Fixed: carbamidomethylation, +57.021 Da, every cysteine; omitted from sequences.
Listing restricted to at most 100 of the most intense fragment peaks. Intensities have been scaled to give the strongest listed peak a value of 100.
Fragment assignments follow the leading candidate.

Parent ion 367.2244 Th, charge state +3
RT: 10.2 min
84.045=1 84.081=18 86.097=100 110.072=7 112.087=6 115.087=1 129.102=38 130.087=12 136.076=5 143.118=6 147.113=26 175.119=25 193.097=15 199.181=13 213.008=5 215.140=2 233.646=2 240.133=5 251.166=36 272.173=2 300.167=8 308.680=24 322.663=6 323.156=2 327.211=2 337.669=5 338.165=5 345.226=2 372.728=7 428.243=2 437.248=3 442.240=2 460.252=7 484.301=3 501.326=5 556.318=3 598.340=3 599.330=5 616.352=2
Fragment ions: 175.119 [y1+ +R], 501.326 [y4+ +GIR], 251.166 [y4++], 616.352 [y5+ +N[Deamidated]], 308.680 [y5++], 372.728 [y6++ +K], 437.248 [y7++ +E], 484.301 [y4-NH3+], 300.167 [y5-NH3++], 428.243 [y7-H2O++], 199.181 [a2+], 327.211 [int(GIR)], 442.240 [int(N[Deamidated]GIR)], 84.045 [imm(E-H2O)], 84.081 [imm(K-NH3)], 86.097 [imm(L/I)], 112.087 [imm(R-NH3)]
Call: IIEKN[Deamidated]GIRR (0.99)
PTMs: deamidation on N5 | Elemental formula: C47H86N16O14 | Calculated mass: 1098.6509 Da | Precursor mass error: +0.4 ppm | Explained intensity: 61% | Backbone bonds with an ion: 5 of 8 | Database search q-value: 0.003

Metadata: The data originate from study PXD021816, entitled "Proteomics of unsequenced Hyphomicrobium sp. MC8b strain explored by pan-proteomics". Organism: Hyphomicrobium sp. MC8b. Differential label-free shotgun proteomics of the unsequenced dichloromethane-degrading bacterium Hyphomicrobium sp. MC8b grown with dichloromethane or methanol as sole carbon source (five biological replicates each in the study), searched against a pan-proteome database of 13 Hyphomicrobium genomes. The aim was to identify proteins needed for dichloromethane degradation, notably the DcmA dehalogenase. Proteolysis: trypsin. Instrument | Q Exactive HF.